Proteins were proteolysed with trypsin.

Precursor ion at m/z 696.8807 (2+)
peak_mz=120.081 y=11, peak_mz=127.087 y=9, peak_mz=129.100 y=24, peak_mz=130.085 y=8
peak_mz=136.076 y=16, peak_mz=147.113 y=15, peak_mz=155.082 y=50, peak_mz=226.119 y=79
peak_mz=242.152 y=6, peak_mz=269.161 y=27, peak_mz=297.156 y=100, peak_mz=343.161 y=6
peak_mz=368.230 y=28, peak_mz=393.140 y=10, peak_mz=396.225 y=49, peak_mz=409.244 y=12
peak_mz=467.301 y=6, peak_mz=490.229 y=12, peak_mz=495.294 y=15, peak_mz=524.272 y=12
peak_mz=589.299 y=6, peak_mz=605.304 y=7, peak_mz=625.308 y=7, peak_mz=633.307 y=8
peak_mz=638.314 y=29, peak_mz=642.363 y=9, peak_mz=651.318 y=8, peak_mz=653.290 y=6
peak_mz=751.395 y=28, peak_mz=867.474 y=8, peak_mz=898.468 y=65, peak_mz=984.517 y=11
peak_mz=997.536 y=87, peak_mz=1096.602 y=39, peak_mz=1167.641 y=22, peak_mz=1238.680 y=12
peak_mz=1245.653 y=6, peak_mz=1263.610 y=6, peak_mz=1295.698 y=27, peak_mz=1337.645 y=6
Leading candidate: PGAAVVFINDYVK
Probability: 0.99
Monoisotopic mass: 1391.7449 Da
Error: +1.4 ppm
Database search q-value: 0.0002
Peptide ends: one end was not made by the enzyme
Stretches of unproven order: Y11-V12
Peaks accounted for: 120.081 = immonium F; 127.087 = a2; 130.085 = y1-NH3; 136.076 = immonium Y; 147.113 = y1; 155.082 = b2; 226.119 = b3; 242.152 = int(AAV); 269.161 = a4; 297.156 = b4; 343.161 = int(IND); 368.230 = a5; 393.140 = int(NDY); 396.225 = b5; 409.244 = y3; 467.301 = a6; 490.229 = int(FIND); 495.294 = b6; 524.272 = y4; 638.314 = y5; 642.363 = b7; 751.395 = y6; 898.468 = y7; 984.517 = b10; 997.536 = y8; 1096.602 = y9; 1167.641 = y10; 1238.680 = y11; 1295.698 = y12